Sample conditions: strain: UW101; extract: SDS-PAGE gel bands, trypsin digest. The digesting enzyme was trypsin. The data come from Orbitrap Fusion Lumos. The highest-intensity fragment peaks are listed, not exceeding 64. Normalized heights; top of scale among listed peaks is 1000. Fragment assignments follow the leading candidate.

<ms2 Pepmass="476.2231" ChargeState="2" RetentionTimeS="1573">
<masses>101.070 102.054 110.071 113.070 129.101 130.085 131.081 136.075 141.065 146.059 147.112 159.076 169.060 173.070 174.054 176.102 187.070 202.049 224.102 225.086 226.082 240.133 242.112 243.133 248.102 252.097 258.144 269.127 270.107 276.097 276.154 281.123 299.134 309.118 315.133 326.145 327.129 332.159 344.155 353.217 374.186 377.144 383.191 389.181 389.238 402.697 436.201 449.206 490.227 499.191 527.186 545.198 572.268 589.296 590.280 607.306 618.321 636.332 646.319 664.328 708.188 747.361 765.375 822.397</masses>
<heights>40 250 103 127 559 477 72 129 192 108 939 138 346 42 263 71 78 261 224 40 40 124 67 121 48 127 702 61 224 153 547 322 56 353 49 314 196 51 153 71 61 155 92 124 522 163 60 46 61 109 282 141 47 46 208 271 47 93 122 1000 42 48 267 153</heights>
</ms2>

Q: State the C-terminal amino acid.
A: K = lysine.

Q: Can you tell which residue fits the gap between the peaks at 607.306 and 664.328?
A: The peaks are 57.022 apart, matching glycine (G) with residue mass 57.021.

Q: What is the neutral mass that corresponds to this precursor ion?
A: 950.432 Da = 2 × (m/z − 1.00728).

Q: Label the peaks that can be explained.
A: 664.328 y5 | 147.112 y1 | 258.144 y2-H2O | 129.101 y1-H2O | 276.154 y2 | 389.238 y3 | 130.085 y1-NH3 | 169.060 b2-H2O | 607.306 y4 | 765.375 y6 | 102.054 a1 | 270.107 b3-H2O | 590.280 y4-NH3 | 327.129 b4-H2O | 402.697 y7-H2O++ | 377.144 int(TGW(+31.99)) | 822.397 y7 | 276.097 int(GW(+31.99)) | 545.198 b5-H2O | 159.076 a2 | 389.181 int(GW(+31.99)L) | 646.319 y5-H2O | 243.133 int(LE) | 383.191 y6++ | 187.070 b2 | 374.186 y6-H2O++ | 490.227 int(TGW(+31.99)L) | 332.159 int(W(+31.99)L) | 248.102 int(GW(+31.99)-CO) | 747.361 y6-H2O | 589.296 y4-H2O

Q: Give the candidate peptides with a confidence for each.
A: EGTGW(+31.99)LEK - very likely, 90%